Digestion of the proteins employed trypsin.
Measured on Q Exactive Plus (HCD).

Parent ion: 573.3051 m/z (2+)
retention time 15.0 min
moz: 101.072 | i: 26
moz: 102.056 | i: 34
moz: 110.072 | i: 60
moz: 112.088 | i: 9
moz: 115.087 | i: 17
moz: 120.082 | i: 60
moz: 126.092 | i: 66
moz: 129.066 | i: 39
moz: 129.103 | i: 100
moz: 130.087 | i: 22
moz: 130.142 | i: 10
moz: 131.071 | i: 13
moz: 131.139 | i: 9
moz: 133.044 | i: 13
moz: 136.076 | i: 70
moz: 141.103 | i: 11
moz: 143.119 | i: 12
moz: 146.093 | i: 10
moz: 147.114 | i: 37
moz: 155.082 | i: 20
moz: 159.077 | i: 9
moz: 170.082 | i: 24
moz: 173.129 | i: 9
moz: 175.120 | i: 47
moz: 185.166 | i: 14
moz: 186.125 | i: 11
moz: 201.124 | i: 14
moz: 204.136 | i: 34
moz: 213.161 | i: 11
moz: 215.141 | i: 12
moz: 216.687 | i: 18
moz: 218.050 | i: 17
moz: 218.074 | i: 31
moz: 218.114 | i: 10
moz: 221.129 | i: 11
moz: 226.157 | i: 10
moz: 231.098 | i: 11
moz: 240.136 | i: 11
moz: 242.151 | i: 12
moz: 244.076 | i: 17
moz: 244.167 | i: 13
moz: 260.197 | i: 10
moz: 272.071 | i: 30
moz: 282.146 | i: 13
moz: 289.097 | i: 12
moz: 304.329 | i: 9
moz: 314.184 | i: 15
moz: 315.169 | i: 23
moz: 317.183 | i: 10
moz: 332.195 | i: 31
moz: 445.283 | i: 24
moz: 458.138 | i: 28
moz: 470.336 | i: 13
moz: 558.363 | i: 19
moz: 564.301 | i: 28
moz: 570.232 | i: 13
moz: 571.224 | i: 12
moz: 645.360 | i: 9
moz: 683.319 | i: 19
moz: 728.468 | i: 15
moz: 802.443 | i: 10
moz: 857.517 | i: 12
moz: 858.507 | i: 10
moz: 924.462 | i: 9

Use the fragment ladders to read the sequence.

The neutral mass is 1144.596 Da for the 2+ precursor at m/z 573.3051.

For the y series, read from the C-terminus and start from water plus a proton (19.018):
y1 147.114: +128.096 = K
y2 204.136: +57.022 = G
y3 332.195: +128.059 = Q
y4 445.283: +113.088 = L/I
y5 558.363: +113.080 = L/I
y7 728.468: +170.105 = a gap that fits A + V, or G + L/I (order open)
y8 857.517: +129.049 = E
Step from the last y ion to MH+: 288.09 = a gap that fits C(+57.02) + Q (order open)

Sequence with mass gaps: <288.09>E<170.105>LLQGK. Mass does not tell L from I, so L stands for either.

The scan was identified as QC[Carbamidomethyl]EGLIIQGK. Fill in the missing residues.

288.09 = QC[Carbamidomethyl] (calculated 288.089)
170.105 = GL (calculated 170.106)
Total: 1144.591 Da calculated, 1144.596 Da from the precursor.

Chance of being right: 99%
Peak assignments: 129.103 [y1-H2O], 147.114 [y1], 204.136 [y2], 102.056 [immonium E], 332.195 [y3], 272.071 [b2-NH3], 564.301 [p-H2O^2], 458.138 [b4-NH3], 101.072 [a1], 445.283 [y4], 315.169 [y3-NH3], 130.087 [y1-NH3], 558.363 [y5], 683.319 [b6-H2O], 314.184 [y3-H2O], 728.468 [y7], 570.232 [b5-H2O], 133.044 [immonium C(cam)], 571.224 [b5-NH3], 857.517 [y8], 289.097 [b2], 186.125 [y2-H2O], 858.507 [y8 M+1], 924.462 [b8-H2O]